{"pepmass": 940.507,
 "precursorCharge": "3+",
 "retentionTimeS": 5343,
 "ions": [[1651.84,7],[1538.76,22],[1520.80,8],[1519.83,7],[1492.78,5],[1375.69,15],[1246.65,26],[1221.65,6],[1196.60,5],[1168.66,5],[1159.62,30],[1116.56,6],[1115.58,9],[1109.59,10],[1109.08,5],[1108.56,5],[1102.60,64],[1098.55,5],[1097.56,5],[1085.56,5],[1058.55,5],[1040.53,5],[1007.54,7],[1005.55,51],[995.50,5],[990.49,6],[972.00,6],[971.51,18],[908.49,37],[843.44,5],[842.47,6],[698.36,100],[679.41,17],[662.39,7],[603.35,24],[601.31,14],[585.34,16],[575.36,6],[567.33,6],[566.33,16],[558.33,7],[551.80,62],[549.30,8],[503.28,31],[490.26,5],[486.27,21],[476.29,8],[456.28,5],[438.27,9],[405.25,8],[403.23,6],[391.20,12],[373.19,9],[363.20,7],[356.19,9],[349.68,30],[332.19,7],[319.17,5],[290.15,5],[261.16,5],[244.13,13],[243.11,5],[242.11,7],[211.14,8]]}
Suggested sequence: TAAFLVPILNQIYESGPPPLPPNASGR
Match probability: 0.99
Formula: C130H203N33O37
Monoisotopic mass: 2818.5018 Da
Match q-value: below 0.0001
Neutral mass: 2818.499 Da
Order taken from the database: T1-A3, L5-V6, P7-Q11, P19-L20, P22-A24, S25-R27
Peaks accounted for:
698.36,y7+
1102.60,y11+
551.80,y11++
1005.55,y10+
908.49,y9+
503.28,y10++
349.68,y7++
1159.62,y12+
1246.65,y13+
603.35,b6+
1538.76,y15+
486.27,b5-H2O+
679.41,int(PILNQI)
566.33,int(PILNQ)
585.34,b6-H2O+
1375.69,y14+
601.31,y6+
244.13,b3+
391.20,b4+
1109.59,y21++ isotope
356.19,int(LNQ)
373.19,b4-H2O+
438.27,int(PILN)
211.14,int(PI)
405.25,int(PPPL)
1651.84,y16+
332.19,int(AFL)
363.20,a4+
242.11,int(SGP)
575.36,a6+
403.23,int(AAFL)
243.11,int(NQ)
995.50,y19-NH3++
1168.66,b11+
261.16,int(FL)
1109.08,y21++
319.17,y3+
290.15,int(AAF)

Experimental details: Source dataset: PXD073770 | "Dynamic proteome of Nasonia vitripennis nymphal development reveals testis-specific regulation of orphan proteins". In terms of species, the sample is from Nasonia vitripennis. Proteins were cut into peptides with trypsin. Spectra were acquired on Q Exactive HF.